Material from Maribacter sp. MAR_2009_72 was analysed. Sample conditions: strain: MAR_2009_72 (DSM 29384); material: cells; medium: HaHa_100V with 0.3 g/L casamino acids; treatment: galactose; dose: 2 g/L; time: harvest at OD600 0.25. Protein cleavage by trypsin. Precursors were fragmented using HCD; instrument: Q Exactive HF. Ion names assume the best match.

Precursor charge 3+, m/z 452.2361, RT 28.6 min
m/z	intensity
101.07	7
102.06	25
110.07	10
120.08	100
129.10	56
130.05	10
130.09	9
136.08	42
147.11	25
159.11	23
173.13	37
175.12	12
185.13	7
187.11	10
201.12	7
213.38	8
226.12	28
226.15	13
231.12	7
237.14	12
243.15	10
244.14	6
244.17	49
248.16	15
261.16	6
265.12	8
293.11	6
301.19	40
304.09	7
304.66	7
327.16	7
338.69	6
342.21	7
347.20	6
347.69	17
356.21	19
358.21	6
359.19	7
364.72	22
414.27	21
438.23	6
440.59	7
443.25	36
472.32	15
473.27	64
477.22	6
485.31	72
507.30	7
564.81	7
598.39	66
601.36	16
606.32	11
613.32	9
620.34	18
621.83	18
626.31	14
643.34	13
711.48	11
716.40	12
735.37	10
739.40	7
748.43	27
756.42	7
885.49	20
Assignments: imm. Q (101.07), imm. E (102.06), imm. F (120.08), y_1-H2O (129.10), y_1-NH3 (130.09), imm. Y (136.08), y_1 (147.11), b_2-NH3 (226.12), y_4(2+) (237.14), b_2 (243.15), y_2 (248.16), int. PQT (327.16), b_3 (342.21), y_3-H2O (358.21), y_3-NH3 (359.19), b_4 (443.25), y_4 (473.27), b_5 (606.32), y_5 (620.34), b_6 (735.37)
Proposed peptide: NKVTYEFPQTK (90%)
Mods: none; Chemical formula: C62H95N15O19; Monoisotopic mass: 1353.6929 Da; Matched intensity: 41%; Bonds covered: 8 of 10; Measured neutral mass: 1353.686 Da
Looks chimeric with: KKEEQILALGPK/3 at m/z 451.94, with y_2 (244.17), y_3 (301.19), y_4 (414.27), y_5 (485.31), y_6 (598.39), b_5 (643.34), y_7 (711.48), b_6 (756.42)